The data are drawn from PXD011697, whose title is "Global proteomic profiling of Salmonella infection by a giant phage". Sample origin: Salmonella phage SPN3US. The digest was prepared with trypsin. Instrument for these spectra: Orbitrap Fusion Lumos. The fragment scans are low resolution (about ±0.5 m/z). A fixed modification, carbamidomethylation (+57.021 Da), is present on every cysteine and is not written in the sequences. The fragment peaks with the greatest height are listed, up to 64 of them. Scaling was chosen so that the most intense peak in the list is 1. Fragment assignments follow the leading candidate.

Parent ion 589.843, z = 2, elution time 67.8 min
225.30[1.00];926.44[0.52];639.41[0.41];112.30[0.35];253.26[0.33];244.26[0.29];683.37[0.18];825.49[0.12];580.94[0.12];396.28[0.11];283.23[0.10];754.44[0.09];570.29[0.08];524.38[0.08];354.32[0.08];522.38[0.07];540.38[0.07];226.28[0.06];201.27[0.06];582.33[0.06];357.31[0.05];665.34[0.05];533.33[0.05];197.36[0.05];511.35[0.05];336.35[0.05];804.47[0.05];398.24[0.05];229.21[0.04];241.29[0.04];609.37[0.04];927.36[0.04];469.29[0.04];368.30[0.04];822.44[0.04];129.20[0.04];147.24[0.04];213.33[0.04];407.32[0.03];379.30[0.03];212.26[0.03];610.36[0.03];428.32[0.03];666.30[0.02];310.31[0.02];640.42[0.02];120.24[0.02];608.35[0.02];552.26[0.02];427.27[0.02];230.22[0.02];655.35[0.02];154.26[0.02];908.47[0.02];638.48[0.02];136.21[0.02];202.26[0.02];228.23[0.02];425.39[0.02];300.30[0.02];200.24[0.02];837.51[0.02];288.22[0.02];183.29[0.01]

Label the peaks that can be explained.
| m/z | ion |
|---|---|
| 147.24 | y1 |
| 244.26 | y2 |
| 357.31 | y3 |
| 655.35 | y6 |
| 112.30 | b1 |
| 524.38 | b5 |
| 822.44 | b8 |
| 129.20 | y1-H2O |
| 804.47 | b8-H2O |
| 580.94 | parent-H2O++ |

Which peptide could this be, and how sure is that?
[-17.0265]-QVLEANLALPK (secure, 98%)

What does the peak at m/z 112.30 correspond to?
Ion b1 is the peak at m/z 112.30: the first residue (Q), charge 1+.